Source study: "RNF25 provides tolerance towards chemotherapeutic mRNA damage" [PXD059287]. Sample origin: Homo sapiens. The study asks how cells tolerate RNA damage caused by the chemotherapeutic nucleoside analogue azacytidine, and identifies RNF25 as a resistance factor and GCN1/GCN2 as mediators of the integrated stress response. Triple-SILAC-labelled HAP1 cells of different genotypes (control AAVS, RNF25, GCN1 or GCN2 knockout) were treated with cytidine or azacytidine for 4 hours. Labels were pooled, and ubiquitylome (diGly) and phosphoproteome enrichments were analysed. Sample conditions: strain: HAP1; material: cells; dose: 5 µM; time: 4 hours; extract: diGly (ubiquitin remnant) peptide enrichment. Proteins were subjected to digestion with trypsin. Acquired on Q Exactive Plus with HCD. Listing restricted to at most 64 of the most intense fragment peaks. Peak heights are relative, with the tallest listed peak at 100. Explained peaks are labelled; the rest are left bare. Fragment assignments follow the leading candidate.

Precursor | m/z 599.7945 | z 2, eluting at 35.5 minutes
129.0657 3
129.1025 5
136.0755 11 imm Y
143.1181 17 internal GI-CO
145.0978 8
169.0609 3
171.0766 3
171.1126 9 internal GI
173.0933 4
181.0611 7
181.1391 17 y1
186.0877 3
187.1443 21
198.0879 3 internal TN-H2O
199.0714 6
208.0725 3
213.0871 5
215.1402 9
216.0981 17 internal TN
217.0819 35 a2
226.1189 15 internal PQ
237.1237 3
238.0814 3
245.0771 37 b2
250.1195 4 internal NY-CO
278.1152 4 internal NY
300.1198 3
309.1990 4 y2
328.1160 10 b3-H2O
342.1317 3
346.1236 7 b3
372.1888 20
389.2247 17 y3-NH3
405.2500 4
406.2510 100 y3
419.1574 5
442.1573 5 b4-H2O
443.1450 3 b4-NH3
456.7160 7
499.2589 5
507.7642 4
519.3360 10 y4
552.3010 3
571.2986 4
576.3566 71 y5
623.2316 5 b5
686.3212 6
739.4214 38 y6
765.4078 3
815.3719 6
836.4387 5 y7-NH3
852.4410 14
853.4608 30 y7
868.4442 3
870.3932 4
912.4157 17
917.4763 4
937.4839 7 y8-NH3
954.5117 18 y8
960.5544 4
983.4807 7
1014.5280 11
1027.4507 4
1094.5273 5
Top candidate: DETNYGIPQR(+6)
Estimated probability: 0.99
Formula: C44[13C]6H77N15O19; Calculated monoisotopic mass: 1197.5721 Da; Matched intensity: 68%; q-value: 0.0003; Protein: Small ribosomal subunit protein RACK1 (RACK1, P63244); Neutral mass: 1197.574 Da; Residues whose order the peaks leave open: D1-E2